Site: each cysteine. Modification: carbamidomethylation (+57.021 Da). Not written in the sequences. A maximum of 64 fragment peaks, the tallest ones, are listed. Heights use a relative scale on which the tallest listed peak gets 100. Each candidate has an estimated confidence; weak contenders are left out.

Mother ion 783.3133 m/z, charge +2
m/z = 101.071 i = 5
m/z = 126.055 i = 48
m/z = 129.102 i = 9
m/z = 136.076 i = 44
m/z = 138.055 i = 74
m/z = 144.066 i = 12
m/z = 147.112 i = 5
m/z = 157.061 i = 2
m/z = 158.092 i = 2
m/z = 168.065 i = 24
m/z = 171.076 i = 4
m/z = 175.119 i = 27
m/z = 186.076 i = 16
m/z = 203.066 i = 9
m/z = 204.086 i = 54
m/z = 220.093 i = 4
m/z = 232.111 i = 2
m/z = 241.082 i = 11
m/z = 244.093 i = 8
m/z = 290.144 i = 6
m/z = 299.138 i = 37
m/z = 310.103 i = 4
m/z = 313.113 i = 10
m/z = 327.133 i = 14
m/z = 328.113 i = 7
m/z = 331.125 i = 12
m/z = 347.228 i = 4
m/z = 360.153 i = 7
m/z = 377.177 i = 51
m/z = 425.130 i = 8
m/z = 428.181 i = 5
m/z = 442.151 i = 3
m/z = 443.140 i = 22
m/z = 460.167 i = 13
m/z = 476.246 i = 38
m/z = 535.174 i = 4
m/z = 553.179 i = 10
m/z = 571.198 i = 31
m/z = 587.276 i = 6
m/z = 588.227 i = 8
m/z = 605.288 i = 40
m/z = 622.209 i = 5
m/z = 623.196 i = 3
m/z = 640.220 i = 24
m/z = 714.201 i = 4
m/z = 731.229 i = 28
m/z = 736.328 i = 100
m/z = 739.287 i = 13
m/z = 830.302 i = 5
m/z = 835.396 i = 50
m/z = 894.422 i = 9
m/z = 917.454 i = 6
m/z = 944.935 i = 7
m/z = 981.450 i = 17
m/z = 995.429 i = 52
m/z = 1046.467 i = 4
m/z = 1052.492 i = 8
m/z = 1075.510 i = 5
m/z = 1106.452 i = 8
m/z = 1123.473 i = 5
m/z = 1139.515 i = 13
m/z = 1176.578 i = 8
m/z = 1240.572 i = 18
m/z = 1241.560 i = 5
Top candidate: (-17.03)-QESDQCVMEVSDR
Estimated probability: 99%
PTMs: cyclisation to pyroglutamate on the N-terminus; Precursor error: -0.8 ppm; Backbone bonds with an ion: 11 of 12; Stretches of unproven order: Q1-E2
Assigned peaks: {"101.071": "immonium Q", "158.092": "y1-NH3", "175.119": "y1", "203.066": "internal-SD", "241.082": "b2", "244.093": "internal-DQ", "290.144": "y2", "310.103": "b3-H2O", "313.113": "internal-SDQ-H2O", "328.113": "b3", "331.125": "internal-SDQ", "360.153": "y3-NH3", "377.177": "y3", "425.130": "b4-H2O", "443.140": "b4", "460.167": "internal-ESDQ", "476.246": "y4", "571.198": "b5", "587.276": "y5-H2O", "605.288": "y5", "714.201": "b6-NH3", "731.229": "b6", "736.328": "y6", "830.302": "b7", "835.396": "y7", "995.429": "y8", "1106.452": "y9-NH3"}

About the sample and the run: The specimen is from Homo sapiens. Sample conditions: fraction: 02. The proteins were cleaved with trypsin. Fragmentation by HCD.